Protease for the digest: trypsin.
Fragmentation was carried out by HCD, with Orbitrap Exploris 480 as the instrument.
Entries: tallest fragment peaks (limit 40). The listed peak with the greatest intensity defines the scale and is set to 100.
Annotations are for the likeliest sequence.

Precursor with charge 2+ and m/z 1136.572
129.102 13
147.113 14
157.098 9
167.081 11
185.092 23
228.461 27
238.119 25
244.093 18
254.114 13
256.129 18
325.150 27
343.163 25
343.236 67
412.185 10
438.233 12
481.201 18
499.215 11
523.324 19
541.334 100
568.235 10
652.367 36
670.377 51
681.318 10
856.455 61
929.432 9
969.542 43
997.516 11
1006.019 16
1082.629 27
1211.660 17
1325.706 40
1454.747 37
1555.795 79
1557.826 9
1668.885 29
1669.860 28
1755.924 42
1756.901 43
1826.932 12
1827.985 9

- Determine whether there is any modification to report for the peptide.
  No, nothing to report.

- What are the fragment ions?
  147.113 [y1 +K]; 343.236 [y3 +PV]; 541.334 [y5 +PT]; 670.377 [y6 +E]; 856.455 [y7 +W]; 969.542 [y8 +L]; 1082.629 [y9 +L]; 1211.660 [y10 +E]; 1325.706 [y11 +N]; 1454.747 [y12 +E]; 1555.795 [y13 +T]; 1668.885 [y14 +L]; 1755.924 [y15 +S]; 1826.932 [y16 +A]; 1006.019 [y18++ +PS]; 129.102 [y1-H2O]; 523.324 [y5-H2O]; 652.367 [y6-H2O]; 997.516 [y18-NH3++]; 244.093 [b3-H2O]; 499.215 [b6-H2O]; 929.432 [b10-H2O]; 157.098 [SP-CO internal]; 167.081 [SP-H2O internal]; 185.092 [SP internal]; 238.119 [PSA-H2O internal]; 256.129 [PSA internal]; 343.163 [SPSA internal]

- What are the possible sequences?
  SSSPSASLTENELLWEPTPVK
Conf.: confident
Other possibilities: none in contention

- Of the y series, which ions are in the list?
  y1, y3, y5, y6, y7, y8, y9, y10, y11, y12, y13, y14, y15, y16 and y18.

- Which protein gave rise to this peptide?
  Isoform 3 of Histone-lysine N-methyltransferase NSD2 (NSD2, O96028-3), residues 616 to 636.

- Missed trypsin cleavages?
  None.

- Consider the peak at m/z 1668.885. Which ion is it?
  The peak at m/z 1668.885 belongs to y14, i.e. the last 14 residues (LTENELLWEPTPVK), charge 1+.